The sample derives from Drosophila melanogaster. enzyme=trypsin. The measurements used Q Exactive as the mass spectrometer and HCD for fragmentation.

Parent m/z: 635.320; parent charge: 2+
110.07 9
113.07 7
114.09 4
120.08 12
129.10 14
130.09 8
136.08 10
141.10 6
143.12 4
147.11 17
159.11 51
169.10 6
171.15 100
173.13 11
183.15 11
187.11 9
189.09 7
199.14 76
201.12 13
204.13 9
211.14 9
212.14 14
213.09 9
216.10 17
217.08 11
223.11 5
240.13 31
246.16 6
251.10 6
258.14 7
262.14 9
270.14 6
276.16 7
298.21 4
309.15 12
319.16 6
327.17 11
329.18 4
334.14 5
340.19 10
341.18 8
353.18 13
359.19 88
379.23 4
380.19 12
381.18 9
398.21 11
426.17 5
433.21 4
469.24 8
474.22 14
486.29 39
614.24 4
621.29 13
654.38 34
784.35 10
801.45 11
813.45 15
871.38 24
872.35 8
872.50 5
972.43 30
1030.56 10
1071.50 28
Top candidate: VVVTSYFDPDK
Confidence: firm
Mods: none
Matched intensity: 57%
Backbone bonds with an ion: 9 of 10
Protein: Splicing factor U2AF 50 kDa subunit (U2af50, Q24562)
Taxon: Drosophila melanogaster
Stretches of unproven order: none
Interpreted peaks:
110.07 9 unknown
113.07 7 unknown
114.09 4 unknown
120.08 12 immonium F
129.10 14 y1-H2O
130.09 8 y1-NH3
136.08 10 immonium Y
141.10 6 unknown
143.12 4 unknown
147.11 17 y1
159.11 51 unknown
169.10 6 unknown
171.15 100 a2
173.13 11 int(VT-CO)
183.15 11 unknown
187.11 9 unknown
189.09 7 int(TS)
199.14 76 b2
201.12 13 int(VT)
204.13 9 unknown
211.14 9 unknown
212.14 14 unknown
213.09 9 int(DP)
216.10 17 unknown
217.08 11 unknown
223.11 5 int(SY-CO)
240.13 31 unknown
246.16 6 unknown
251.10 6 int(SY)
258.14 7 unknown
262.14 9 y2
270.14 6 unknown
276.16 7 unknown
298.21 4 b3
309.15 12 unknown
319.16 6 unknown
327.17 11 unknown
329.18 4 unknown
334.14 5 unknown
340.19 10 unknown
341.18 8 y3-H2O
353.18 13 unknown
359.19 88 y3
379.23 4 unknown
380.19 12 unknown
381.18 9 unknown
398.21 11 unknown
426.17 5 int(YFD)
433.21 4 unknown
469.24 8 unknown
474.22 14 y4
486.29 39 b5
614.24 4 unknown
621.29 13 y5
654.38 34 unknown
784.35 10 y6
801.45 11 unknown
813.45 15 unknown
871.38 24 y7
872.35 8 unknown
872.50 5 unknown
972.43 30 y8
1030.56 10 unknown
1071.50 28 y9